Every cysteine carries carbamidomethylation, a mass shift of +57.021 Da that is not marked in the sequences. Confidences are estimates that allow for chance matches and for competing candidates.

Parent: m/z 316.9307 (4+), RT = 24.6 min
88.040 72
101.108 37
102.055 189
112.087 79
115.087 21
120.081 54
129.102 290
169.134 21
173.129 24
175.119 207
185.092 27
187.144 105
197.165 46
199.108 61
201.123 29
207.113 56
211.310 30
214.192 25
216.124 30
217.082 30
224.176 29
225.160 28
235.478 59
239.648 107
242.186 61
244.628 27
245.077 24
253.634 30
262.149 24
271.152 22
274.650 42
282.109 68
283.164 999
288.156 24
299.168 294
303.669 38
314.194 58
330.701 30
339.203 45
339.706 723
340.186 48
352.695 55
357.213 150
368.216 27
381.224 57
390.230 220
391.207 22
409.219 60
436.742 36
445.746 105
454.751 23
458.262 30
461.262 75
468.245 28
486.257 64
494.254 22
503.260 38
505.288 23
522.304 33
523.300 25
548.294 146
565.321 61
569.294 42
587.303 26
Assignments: 88.040 (immonium D), 101.108 (a1), 102.055 (immonium E), 112.087 (immonium R-NH3), 120.081 (immonium F), 173.129 (IS-CO internal), 175.119 (y1), 201.123 (IS internal), 214.192 (a2), 217.082 (DE-CO internal), 224.176 (b2-H2O), 225.160 (b2-NH3), 239.648 (y3++), 242.186 (b2), 245.077 (DE internal), 274.650 (y4-NH3++), 283.164 (y4++), 314.194 (y2-NH3), 330.701 (y5-H2O++), 339.203 (b3-H2O), 339.706 (y5++), 340.186 (b3-NH3), 357.213 (b3), 381.224 (y6-H2O++), 390.230 (y6++), 391.207 (SFR internal), 445.746 (y7-H2O++), 454.751 (y7++), 458.262 (a4), 461.262 (y3-NH3), 468.245 (b4-H2O), 486.257 (b4), 503.260 (y8-H2O++), 548.294 (y4-NH3), 565.321 (y4), 569.294 (b5-H2O), 587.303 (b5)
Peptide matches:
1. KLDETISFRR - confident
Formula: C55H93N17O17; Cleavages seen: 7 of 9; Stretches of unproven order: K1-L2, F8-R9

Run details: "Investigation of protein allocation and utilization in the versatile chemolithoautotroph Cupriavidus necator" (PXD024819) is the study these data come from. The sample was prepared from Cupriavidus necator H16. Conditions of this sample: strain: H16 (DSM 428); genome: GCA_000009285.2; material: whole cells; setting: chemostat steady state; medium: minimal medium, ammonium limitation (fructose carbon source); dilution rate: 0.20 per hour. Digestion: trypsin. The spectra come from Q Exactive HF, and fragmentation was by HCD.